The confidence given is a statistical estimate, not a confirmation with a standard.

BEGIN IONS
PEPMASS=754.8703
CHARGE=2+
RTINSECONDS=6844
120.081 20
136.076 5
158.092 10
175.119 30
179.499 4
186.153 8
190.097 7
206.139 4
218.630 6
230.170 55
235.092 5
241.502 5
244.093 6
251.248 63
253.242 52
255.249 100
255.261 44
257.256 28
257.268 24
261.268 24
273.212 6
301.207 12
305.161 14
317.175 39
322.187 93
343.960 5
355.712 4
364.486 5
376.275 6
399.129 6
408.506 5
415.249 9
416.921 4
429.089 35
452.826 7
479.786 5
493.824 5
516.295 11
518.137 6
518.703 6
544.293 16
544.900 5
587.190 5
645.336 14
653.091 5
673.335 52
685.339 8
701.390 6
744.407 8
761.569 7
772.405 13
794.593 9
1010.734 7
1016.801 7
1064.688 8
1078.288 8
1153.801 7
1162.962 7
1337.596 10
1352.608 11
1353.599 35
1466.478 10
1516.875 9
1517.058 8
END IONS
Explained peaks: 175.119: y1 +R; 322.187: y2 +F; 301.207: b1 +(+229.16)-A; 415.249: b2 +N; 544.293: b3 +E; 673.335: b4 +E; 772.405: b5 +V; 158.092: y1-NH3; 305.161: y2-NH3; 273.212: a1; 516.295: a3; 645.336: a4; 744.407: a5; 120.081: imm. F; 230.170: intact tag
Sequences that fit:
1. (+229.16)-ANEEVWNDFR (0.99)
Mods: a TMT 6/10/11-plex tag on the N-terminus
Calculated monoisotopic mass: 1507.7258 Da
Mass error: +0.1 ppm
Protein match: Methionine aminopeptidase 2 (METAP2, A0A3Q2FXX8)
Position in protein: 162-171
Taxon: Cyprinodon variegatus
Observed mass: 1507.726 Da
Residues whose order the peaks leave open: W6-D8

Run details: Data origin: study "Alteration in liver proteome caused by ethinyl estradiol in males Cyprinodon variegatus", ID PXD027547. Sampled organism(s): Cyprinodon variegatus. Conditions of this sample: run type: fraction series; material: liver; sex: male; TMT mix: 5 ethinyl estradiol 100 ng/L pools and 5 solvent control (DMSO) pools; time: 7 days exposure. Cleaved with trypsin. The instrument was LTQ Orbitrap Elite.